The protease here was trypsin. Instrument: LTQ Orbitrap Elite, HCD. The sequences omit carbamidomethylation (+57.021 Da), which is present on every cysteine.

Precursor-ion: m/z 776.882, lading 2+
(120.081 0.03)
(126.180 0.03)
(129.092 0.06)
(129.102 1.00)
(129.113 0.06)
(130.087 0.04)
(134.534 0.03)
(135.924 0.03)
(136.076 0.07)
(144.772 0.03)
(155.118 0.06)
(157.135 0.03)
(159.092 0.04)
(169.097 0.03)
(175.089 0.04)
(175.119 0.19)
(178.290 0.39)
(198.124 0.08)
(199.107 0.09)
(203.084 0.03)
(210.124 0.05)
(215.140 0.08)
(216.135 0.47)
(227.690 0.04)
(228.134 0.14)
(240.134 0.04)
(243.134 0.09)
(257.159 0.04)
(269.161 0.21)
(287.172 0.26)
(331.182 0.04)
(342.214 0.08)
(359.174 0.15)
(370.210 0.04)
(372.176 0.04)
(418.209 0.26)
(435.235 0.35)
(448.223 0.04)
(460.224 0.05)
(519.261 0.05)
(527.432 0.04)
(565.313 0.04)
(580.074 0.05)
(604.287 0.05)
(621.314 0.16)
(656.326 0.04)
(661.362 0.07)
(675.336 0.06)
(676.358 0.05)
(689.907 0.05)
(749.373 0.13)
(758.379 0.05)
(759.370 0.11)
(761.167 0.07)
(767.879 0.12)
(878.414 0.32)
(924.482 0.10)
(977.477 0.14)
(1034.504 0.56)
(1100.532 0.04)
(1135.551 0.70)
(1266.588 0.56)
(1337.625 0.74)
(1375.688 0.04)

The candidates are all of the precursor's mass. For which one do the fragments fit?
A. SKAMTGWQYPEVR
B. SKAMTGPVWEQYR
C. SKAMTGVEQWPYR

The answer is SKAMTGVEQWPYR, option C. The b and y ions that match come to 10 for A, 10 for B and 14 for C.

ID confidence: 99%
Fragment ions: 129.11 (immonium R) | 136.08 (immonium Y) | 159.09 (immonium W) | 175.09 (internal AM-CO) | 175.12 (y1) | 198.12 (b2-H2O) | 199.11 (b2-NH3) | 203.08 (internal AM) | 216.14 (b2) | 269.16 (b3-H2O) | 287.17 (b3) | 331.18 (internal KAM) | 418.21 (b4) | 435.24 (y3) | 519.26 (b5) | 604.29 (y4-NH3) | 621.31 (y4) | 749.37 (y5) | 767.88 (parent-H2O^2) | 878.41 (y6) | 977.48 (y7) | 1034.50 (y8) | 1100.53 (b10-H2O) | 1135.55 (y9) | 1266.59 (y10) | 1337.63 (y11)